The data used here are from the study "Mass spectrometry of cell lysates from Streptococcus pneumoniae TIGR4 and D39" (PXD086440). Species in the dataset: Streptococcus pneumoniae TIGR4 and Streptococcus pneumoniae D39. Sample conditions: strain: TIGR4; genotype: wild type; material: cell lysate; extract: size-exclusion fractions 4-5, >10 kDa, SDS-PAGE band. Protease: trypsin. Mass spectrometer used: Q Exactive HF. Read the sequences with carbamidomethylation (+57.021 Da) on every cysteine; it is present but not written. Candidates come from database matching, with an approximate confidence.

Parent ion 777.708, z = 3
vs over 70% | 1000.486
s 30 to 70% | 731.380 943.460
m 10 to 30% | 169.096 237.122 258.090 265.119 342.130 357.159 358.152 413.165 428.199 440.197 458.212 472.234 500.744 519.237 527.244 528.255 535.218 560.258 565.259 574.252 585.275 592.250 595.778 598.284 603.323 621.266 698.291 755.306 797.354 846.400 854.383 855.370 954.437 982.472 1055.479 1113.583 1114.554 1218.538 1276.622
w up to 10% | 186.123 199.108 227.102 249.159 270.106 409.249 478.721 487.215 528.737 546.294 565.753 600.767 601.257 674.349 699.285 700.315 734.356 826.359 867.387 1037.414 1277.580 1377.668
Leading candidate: APEDGKPCVTYIGPDGAGHYVK
Confidence: 0.99
PTMs: only the fixed ones | Elemental formula: C103H155N27O33S | Explained intensity: 70% | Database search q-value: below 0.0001 | Protein match: 6-phosphogluconate dehydrogenase, decarboxylating (gnd, A0A0H2ZLA5) | Residues: 163-184
Peak identities: 169.096 is b(2), 186.123 is GK internal, 199.108 is PE-CO internal, 227.102 is PE internal, 237.122 is TY-CO internal, 258.090 is PC internal, 265.119 is TY internal, 270.106 is GPD internal, 342.130 is PED internal, 357.159 is PCV internal, 358.152 is GHY internal, 409.249 is y(3), 413.165 is b(4), 472.234 is y(9)^2, 500.744 is y(10)^2, 519.237 is b(10)-H2O^2, 527.244 is PEDGK internal, 528.255 is b(10)^2, 546.294 is y(4), 598.284 is b(6), 600.767 is b(11)-H2O^2, 601.257 is b(11)-NH3^2, 603.323 is y(5), 621.266 is PCVTY internal, 674.349 is y(6), 731.380 is y(7), 734.356 is b(14)-H2O^2, 846.400 is y(8), 855.370 is b(8), 943.460 is y(9), 954.437 is b(9), 982.472 is y(10)-H2O, 1000.486 is y(10), 1055.479 is b(10), 1113.583 is y(11), 1218.538 is b(11), 1276.622 is y(12), 1377.668 is y(13)